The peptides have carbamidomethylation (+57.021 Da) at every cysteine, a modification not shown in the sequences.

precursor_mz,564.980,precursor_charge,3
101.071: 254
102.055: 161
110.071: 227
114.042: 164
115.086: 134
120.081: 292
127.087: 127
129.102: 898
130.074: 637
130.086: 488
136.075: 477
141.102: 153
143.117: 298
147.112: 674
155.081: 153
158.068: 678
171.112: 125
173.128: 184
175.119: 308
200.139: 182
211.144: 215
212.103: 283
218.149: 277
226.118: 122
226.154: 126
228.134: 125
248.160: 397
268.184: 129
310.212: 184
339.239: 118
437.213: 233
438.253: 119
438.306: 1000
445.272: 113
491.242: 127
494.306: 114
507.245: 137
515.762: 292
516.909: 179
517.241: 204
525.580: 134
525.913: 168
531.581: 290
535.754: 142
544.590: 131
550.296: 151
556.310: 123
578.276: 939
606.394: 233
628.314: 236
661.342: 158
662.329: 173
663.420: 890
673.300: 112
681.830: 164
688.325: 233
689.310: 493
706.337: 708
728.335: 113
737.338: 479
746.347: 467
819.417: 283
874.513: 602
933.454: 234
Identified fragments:
m/z 147.112: y1 +K
m/z 248.160: y2 +T
m/z 491.242: y4 +NE
m/z 578.276: y5 +S
m/z 706.337: y6 +Q
m/z 819.417: y7 +I
m/z 933.454: y8 +N
m/z 515.762: y9++ +P
m/z 628.314: y12++ +PAG
m/z 226.154: b2 +KP
m/z 339.239: b3 +L
m/z 438.306: b4 +V
m/z 268.184: b5++ +P
m/z 606.394: b6 +A
m/z 663.420: b7 +G
m/z 874.513: b9 +PN
m/z 494.306: b10++ +I
m/z 129.102: y1-H2O
m/z 130.086: y1-NH3
m/z 688.325: y6-H2O
m/z 689.310: y6-NH3
m/z 507.245: y9-NH3++
m/z 535.754: y10-NH3++
m/z 211.144: b4-NH3++
m/z 127.087: GP-CO internal
m/z 155.081: GP internal
m/z 200.139: NI-CO internal
m/z 212.103: PN internal
m/z 226.118: PAG internal
m/z 228.134: NI internal
m/z 310.212: PLV internal
m/z 437.213: PAGPN internal
m/z 550.296: PAGPNI internal
m/z 101.071: imm(Q)
m/z 102.055: imm(E)
Proposed sequence: KPLVPAGPNIQSNETK
ID confidence: 0.99
Modifications: none | Calculated monoisotopic mass: 1691.9206 Da | Bond coverage: 13 of 15 | Precursor neutral mass: 1691.918 Da | Order taken from the database: K1-P2, N13-E14

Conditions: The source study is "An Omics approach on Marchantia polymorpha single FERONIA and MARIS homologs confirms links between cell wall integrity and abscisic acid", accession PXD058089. This sample is of Marchantia polymorpha origin. Enzyme used for proteolysis: trypsin. Spectra were acquired by HCD fragmentation; the instrument was Q Exactive Plus.